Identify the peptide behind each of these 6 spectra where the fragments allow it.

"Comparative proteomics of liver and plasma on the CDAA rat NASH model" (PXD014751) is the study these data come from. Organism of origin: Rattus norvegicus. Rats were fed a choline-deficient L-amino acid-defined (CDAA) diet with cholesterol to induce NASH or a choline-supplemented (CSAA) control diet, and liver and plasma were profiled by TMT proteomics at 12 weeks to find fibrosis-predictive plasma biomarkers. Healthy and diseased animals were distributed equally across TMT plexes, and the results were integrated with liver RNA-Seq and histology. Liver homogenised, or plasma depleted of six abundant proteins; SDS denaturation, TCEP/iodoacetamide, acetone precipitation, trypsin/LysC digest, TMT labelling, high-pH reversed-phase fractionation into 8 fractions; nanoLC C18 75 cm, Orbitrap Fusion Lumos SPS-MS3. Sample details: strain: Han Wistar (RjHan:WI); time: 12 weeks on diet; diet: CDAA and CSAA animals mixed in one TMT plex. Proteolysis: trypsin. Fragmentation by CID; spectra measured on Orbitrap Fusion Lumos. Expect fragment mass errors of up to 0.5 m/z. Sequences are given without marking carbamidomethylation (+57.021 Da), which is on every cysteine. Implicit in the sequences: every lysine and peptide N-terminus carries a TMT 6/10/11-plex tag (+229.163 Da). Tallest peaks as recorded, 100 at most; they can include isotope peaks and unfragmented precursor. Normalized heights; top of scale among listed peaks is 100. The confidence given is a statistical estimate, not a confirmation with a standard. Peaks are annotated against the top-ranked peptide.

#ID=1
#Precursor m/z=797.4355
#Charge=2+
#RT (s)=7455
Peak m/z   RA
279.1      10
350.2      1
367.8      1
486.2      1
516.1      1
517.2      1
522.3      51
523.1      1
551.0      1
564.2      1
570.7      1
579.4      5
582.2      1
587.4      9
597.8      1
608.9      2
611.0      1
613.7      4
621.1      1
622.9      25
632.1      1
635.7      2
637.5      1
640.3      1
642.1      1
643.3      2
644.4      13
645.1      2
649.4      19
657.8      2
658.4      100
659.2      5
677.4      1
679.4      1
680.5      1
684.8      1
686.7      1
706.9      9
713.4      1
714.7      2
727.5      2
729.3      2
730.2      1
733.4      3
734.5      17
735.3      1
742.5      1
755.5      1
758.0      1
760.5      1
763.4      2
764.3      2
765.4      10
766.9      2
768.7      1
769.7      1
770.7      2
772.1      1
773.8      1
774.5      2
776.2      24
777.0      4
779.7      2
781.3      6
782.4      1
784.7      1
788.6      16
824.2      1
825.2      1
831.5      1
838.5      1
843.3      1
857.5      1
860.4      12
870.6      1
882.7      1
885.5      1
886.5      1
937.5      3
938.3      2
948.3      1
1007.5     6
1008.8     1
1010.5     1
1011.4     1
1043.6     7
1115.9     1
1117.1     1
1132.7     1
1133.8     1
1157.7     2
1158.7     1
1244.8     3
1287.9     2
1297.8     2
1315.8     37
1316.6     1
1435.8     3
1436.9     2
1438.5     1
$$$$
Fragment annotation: 658.4 [b8(2+)]; 522.3 [b5(2+)]; 1315.8 [b8]; 622.9 [b7(2+)]; 734.5 [b2]; 788.6 [parent-H2O(2+)]; 860.4 [y8]; 279.1 [y2]; 706.9 [b9(2+)]; 587.4 [b1]; 1043.6 [b5]; 1007.5 [y9]; 579.4 [b6(2+)]; 1244.8 [b7]; 1287.9 [a8]; 1297.8 [b8-H2O]; 1157.7 [b6]; 1316.6 [b8 M+1]; 735.3 [b2 M+1]; 1158.7 [b6 M+1]
Assignment: KFPPDNSAPY
Confidence in the match: almost certain, 99%
Next best: none close

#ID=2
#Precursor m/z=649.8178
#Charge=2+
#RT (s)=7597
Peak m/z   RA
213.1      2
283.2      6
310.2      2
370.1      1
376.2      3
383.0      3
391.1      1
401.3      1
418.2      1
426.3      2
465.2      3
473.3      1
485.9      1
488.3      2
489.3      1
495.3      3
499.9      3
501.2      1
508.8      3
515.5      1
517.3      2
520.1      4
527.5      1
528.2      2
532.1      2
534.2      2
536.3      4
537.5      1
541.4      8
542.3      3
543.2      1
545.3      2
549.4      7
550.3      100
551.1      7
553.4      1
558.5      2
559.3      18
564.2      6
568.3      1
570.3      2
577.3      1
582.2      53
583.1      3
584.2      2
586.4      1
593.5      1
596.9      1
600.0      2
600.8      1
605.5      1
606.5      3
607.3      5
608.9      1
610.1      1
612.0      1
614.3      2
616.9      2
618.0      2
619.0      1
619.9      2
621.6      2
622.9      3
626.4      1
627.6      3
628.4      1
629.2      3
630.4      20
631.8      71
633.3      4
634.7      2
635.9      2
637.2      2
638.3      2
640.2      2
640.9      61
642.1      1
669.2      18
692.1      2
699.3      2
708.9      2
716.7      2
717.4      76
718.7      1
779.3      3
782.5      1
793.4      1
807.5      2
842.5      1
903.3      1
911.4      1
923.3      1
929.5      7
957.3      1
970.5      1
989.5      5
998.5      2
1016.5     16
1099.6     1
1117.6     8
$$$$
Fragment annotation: 717.4 [b5]; 640.9 [parent-H2O(2+)]; 582.2 [y5]; 630.4 [b4]; 669.2 [y6]; 1016.5 [b8]; 1117.6 [b9]; 929.5 [b7]; 564.2 [y5-H2O]; 283.2 [y2]; 583.1 [y5 M+1]; 517.3 [b3]
Assignment: ASELSPDSTY
Confidence in the match: almost certain, 99%
Next best: none close

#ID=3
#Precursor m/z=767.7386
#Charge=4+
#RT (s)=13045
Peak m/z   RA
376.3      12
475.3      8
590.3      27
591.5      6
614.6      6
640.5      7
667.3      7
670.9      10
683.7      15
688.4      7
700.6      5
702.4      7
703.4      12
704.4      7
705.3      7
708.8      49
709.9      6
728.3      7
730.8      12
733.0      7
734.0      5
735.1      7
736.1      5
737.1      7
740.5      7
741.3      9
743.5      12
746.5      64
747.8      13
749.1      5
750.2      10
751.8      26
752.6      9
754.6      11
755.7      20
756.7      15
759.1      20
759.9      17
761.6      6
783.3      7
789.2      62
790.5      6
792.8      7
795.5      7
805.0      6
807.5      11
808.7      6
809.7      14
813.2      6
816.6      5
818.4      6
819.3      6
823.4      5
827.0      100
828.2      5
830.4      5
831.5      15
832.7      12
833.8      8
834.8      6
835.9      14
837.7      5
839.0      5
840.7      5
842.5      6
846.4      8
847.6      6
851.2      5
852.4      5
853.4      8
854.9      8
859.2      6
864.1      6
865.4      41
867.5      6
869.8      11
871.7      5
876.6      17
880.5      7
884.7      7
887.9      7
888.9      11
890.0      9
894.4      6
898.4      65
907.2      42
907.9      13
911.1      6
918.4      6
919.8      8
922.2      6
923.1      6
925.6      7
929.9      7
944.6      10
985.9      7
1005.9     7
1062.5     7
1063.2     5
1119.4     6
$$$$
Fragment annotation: 746.5 [b17(3+)]; 789.2 [b18(3+)]; 708.8 [b16(3+)]; 590.3 [y3]; 831.5 [y5]; 703.4 [y4]; 376.3 [y1]; 743.5 [b2]; 807.5 [b11(2+)]; 944.6 [y6]; 475.3 [y2]; 704.4 [y4 M+1]; 591.5 [y3 M+1]
Assignment: RKLPPGPTPLPIIGNILQIDVK at M+1
Confidence in the match: almost certain, 98%
Next best: none close

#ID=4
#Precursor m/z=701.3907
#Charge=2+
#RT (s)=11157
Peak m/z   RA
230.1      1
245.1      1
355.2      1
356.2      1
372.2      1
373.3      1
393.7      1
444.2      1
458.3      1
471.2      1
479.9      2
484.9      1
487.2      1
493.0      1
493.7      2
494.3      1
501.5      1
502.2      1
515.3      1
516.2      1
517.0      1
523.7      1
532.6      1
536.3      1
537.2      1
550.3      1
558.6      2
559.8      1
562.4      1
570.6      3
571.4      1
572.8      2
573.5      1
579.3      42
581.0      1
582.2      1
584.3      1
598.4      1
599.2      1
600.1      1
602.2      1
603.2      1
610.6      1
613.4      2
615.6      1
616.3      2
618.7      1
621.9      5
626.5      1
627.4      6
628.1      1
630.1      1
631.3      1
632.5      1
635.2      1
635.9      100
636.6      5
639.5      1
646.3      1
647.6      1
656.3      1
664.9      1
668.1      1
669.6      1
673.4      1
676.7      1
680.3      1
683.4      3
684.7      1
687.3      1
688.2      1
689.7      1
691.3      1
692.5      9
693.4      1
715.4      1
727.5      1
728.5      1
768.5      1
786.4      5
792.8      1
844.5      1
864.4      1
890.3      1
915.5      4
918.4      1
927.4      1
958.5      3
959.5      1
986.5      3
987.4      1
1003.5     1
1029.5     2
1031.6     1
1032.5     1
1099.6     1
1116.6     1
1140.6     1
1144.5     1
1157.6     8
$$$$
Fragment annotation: 692.5 [parent-H2O(2+)]; 1157.6 [b8]; 786.4 [b5]; 915.5 [b6]; 958.5 [y8]; 616.3 [y5]; 959.5 [y8 M+1]
Assignment: TINEVENQIL
Confidence in the match: highly likely, 90%
Next best: none close

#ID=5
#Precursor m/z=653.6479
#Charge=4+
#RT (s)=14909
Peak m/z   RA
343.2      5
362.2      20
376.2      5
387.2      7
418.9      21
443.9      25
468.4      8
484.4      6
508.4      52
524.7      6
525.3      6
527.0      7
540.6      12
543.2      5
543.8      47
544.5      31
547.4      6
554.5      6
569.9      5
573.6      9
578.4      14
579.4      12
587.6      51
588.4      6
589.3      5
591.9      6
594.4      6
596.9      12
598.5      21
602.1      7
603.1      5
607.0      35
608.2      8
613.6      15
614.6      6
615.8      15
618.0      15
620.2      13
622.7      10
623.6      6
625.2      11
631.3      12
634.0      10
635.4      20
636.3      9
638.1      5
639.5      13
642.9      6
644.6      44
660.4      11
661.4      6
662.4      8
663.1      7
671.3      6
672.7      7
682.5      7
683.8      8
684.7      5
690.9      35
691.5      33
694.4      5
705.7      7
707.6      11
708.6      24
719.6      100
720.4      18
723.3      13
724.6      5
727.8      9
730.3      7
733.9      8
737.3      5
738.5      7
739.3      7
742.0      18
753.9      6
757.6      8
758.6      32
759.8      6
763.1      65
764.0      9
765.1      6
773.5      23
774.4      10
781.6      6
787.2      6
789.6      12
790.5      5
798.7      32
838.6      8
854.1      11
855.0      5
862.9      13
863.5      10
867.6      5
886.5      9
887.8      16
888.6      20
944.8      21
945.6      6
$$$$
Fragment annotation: 719.6 [y12(2+)]; 763.1 [y13(2+)]; 644.6 [b11(2+)]; 607.0 [b10-H2O(2+)]; 690.9 [y11(2+)]; 798.7 [y14(2+)]; 708.6 [b13(2+)]; 773.5 [b5]; 418.9 [y5(2+)]; 944.8 [b17(2+)]; 723.3 [y4]; 660.4 [b4]; 774.4 [b5 M+1]; 886.5 [b6]; 468.4 [y6(2+)]; 662.4 [y10(2+)]; 661.4 [b4 M+1]; 547.4 [b3]; 376.2 [y1]
Assignment: FVAIIIEASGGGAFLVLPLHK at M+1
Confidence in the match: almost certain, 99%
Next best: none close

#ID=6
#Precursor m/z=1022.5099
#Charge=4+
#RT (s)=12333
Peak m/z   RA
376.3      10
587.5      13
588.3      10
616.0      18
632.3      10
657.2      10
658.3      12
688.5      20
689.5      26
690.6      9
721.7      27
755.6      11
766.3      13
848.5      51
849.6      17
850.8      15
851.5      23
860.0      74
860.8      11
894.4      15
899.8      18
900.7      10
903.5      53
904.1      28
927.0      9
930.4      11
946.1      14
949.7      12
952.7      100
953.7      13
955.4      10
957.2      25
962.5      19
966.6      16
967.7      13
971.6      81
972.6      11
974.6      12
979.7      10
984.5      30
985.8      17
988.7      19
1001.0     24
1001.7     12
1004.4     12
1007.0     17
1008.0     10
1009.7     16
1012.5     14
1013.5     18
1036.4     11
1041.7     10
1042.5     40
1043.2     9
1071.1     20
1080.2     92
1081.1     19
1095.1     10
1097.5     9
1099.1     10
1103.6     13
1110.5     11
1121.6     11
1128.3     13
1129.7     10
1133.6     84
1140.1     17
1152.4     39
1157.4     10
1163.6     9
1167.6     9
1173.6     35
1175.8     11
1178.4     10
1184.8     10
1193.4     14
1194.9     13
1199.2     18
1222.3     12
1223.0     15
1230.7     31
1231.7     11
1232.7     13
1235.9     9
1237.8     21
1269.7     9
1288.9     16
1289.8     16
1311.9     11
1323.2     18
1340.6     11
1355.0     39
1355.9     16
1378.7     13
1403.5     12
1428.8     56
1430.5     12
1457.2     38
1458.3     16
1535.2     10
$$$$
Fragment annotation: 971.6 [b22(3+)]; 903.5 [b20(3+)]; 848.5 [y6]; 1173.6 [y9]; 1230.7 [y10]; 689.5 [y11(2+)]; 688.5 [y5]; 899.8 [b12(2+)]; 985.8 [b14(2+)]; 849.6 [y6 M+1]; 1288.9 [b19(2+)]; 587.5 [b3 or y9(2+)]; 1231.7 [y10 M+1]; 376.3 [y1]
Assignment: LFPGGLDQKDMHGDSEYNIMFGPDICGPGTK at M+3
Confidence in the match: more likely than not, 75%
Next best: LFPGGLDQ[Deamidated]KDMHGDSEYNIMFGPDICGPGTK at M+2 (less likely, 15%); LFPGGLDQKDMHGDSEYN[Deamidated]IMFGPDICGPGTK at M+2 (less likely, 5%)